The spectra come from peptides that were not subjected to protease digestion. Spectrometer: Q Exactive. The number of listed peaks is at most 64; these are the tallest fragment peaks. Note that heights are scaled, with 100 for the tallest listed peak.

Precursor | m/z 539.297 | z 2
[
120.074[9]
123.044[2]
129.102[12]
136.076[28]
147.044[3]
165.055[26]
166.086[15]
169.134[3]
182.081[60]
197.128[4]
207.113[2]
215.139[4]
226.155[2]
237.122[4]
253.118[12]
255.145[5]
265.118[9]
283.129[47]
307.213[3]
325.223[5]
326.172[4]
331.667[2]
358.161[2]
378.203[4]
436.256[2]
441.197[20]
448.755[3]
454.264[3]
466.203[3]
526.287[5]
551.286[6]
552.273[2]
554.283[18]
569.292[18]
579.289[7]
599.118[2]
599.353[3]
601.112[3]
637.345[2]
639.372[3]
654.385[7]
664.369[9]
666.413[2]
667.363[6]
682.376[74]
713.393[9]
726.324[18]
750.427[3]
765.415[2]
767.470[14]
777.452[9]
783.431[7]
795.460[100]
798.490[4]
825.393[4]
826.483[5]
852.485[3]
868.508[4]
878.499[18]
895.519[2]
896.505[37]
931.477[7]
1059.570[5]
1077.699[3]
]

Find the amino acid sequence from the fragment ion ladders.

The 2+ precursor at m/z 539.297 corresponds to a neutral mass of 1076.579 Da.

Stepping through the b ions from the N-terminus, beginning from a proton (1.007):
b2 226.155: +225.148 = perhaps K + P (order unknown)
b3 325.223: +99.068 = V
b4 454.264: +129.041 = E
b5 569.292: +115.028 = D
b6 682.376: +113.084 = L/I
b7 795.460: +113.084 = L/I
b8 896.505: +101.045 = T
Delta mass, final b ion to full peptide (MH+ minus water): 163.07 = Y

Sequence with mass gaps: [225.148]VEDLLTY. Any L could be I.

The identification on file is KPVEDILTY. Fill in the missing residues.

225.148 = KP (calculated 225.148)
Whole peptide: calculated 1076.575 Da, measured 1076.579.

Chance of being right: 99%
Peak assignments: imm Y = 136.076, int. PV-28 = 169.134, y1 = 182.081, int. PV = 197.128, int. LT = 215.139, b2 = 226.155, y2-18 = 265.118, y2 = 283.129, b3-18 = 307.213, b3 = 325.223, int. PVE = 326.172, int. EDI = 358.161, y3-18 = 378.203, b4-18 = 436.256, int. PVED = 441.197, b8^2 = 448.755, b4 = 454.264, b5-18 = 551.286, int. PVEDI = 554.283, b5 = 569.292, a6 = 654.385, b6-18 = 664.369, int. PVEDIL = 667.363, b6 = 682.376, a7 = 767.470, b7-18 = 777.452, b7 = 795.460, a8 = 868.508, b8-18 = 878.499, b8 = 896.505, y8-18 = 931.477